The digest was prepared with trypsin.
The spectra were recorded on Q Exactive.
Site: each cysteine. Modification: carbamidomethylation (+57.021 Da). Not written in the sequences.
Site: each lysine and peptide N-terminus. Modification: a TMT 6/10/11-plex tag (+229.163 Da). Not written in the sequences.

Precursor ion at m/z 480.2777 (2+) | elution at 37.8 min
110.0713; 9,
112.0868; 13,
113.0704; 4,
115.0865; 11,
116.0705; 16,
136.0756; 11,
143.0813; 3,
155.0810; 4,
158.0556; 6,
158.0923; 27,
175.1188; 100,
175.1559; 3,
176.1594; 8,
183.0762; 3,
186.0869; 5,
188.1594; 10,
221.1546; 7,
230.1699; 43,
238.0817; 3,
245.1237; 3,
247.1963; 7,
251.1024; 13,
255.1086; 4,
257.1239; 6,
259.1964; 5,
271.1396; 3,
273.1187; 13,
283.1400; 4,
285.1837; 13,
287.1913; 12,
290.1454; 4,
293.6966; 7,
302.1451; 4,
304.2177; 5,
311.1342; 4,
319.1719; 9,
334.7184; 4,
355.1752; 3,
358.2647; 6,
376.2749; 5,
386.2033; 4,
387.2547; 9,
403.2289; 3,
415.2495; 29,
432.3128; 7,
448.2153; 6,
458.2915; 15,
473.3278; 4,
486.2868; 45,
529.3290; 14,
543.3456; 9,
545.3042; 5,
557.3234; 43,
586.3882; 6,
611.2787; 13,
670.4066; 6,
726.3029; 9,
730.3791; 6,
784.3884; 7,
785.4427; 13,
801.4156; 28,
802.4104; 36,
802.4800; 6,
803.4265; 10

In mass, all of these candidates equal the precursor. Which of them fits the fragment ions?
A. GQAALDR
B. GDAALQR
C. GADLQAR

Best fit: A

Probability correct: 99%
Matched peaks:
  112.09 imm R-NH3
  115.09 int AA-CO
  143.08 int AA
  158.09 y1-NH3+
  175.12 y1+
  230.17 whole tag
  259.20 a1+
  271.14 int QAA
  273.12 y2-NH3+
  287.19 b1+
  290.15 y2+
  386.20 y3-NH3+
  387.25 a2+
  403.23 y3+
  415.25 b2+
  458.29 a3+
  486.29 b3+
  529.33 a4+
  545.30 y5+
  557.32 b4+
  670.41 b5+